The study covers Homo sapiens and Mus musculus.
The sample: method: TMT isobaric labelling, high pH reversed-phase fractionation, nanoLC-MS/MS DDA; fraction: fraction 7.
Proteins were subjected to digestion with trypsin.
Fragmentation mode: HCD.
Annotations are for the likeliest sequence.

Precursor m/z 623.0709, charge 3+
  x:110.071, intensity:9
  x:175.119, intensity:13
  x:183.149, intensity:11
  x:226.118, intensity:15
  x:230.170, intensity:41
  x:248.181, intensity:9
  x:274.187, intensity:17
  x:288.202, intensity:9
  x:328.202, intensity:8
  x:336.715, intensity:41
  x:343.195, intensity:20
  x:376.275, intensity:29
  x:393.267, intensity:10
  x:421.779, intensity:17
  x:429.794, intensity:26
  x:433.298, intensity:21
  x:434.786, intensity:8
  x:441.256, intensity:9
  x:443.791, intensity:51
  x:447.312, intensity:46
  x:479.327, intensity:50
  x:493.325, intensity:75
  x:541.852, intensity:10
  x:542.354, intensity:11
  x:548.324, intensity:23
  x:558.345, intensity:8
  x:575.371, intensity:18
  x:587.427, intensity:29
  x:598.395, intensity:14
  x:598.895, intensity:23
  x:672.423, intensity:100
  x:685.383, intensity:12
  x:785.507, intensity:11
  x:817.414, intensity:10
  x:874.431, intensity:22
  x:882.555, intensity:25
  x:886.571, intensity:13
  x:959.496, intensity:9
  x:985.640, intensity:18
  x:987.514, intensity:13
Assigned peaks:
| m/z | ion |
|---|---|
| 226.118 | int PQ |
| 230.170 | cleaved tag |
| 328.202 | y4-NH3²⁺ |
| 336.715 | y4²⁺ |
| 376.275 | y1 |
| 393.267 | b3²⁺ |
| 434.786 | b4-H2O²⁺ |
| 443.791 | b4²⁺ |
| 447.312 | y2 |
| 493.325 | b5²⁺ |
| 541.852 | b6²⁺ |
| 542.354 | b6²⁺ M+1 |
| 558.345 | y3-NH3 |
| 575.371 | y3 |
| 587.427 | b1 |
| 598.395 | b7²⁺ |
| 672.423 | y4 |
| 785.507 | y5 |
| 882.555 | y6 |
| 886.571 | b4 |
| 985.640 | b5 |
Putative peptide: [TMT6plex]-K[TMT6plex]PTTVPLPQAK[TMT6plex]
Probability: 99%
PTMs: a TMT 6/10/11-plex tag on the N-terminus, a TMT 6/10/11-plex tag on K1 and a TMT 6/10/11-plex tag on K11 | Chemical formula: C78[13C]12H154N17[15N]3O21 | Mass error: -0.1 ppm | Intensity explained: 64% | Bond coverage: 9 of 10 | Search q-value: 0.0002 | Order not shown by the fragments: P2-T3
Looks chimeric with: [TMT6plex]-ETLEDGLPVHDGK[TMT6plex]/3 at m/z 623.34, with y2 433.298, y3 548.324, y4 685.383, b5 817.414, b6 874.431, b7 987.514